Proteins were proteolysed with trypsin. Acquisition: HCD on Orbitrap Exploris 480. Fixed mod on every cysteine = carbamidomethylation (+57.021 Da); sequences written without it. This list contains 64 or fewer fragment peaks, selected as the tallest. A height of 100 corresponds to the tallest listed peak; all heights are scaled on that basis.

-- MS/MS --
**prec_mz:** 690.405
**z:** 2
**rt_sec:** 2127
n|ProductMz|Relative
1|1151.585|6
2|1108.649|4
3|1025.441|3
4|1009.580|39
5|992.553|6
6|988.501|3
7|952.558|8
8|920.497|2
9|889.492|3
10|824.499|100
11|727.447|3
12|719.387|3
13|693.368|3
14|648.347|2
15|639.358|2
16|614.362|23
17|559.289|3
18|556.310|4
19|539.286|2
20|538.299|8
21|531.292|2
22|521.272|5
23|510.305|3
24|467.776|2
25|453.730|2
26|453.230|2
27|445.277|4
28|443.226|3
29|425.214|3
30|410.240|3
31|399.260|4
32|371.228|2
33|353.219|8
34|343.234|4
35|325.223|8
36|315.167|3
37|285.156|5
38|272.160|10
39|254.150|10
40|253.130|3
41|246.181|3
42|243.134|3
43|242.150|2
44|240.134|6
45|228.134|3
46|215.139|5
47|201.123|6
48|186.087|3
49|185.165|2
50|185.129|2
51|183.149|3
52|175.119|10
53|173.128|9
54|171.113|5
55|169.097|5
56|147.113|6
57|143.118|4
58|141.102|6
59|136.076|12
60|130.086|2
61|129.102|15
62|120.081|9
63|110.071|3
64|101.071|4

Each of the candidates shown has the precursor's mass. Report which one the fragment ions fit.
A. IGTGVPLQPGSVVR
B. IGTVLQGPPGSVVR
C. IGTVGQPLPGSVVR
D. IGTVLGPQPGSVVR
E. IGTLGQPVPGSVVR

Selected: C, IGTVGQPLPGSVVR.

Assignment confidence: 99%
Ion assignments: immonium Q (101.071), a2 (143.118), b2 (171.113), internal TV-CO (173.128), y1 (175.119), internal GQ (186.087), internal TV (201.123), b3-H2O (254.150), b3 (272.160), internal VGQ (285.156), internal GTVG (315.167), a4 (343.234), b4-H2O (353.219), b4 (371.228), b5-H2O (410.240), y9-H2O++ (467.776), b6-H2O (538.299), b6-NH3 (539.286), b6 (556.310), y6 (614.362), y7 (727.447), y8 (824.499), y9 (952.558), y10-NH3 (992.553), y10 (1009.580), y11 (1108.649)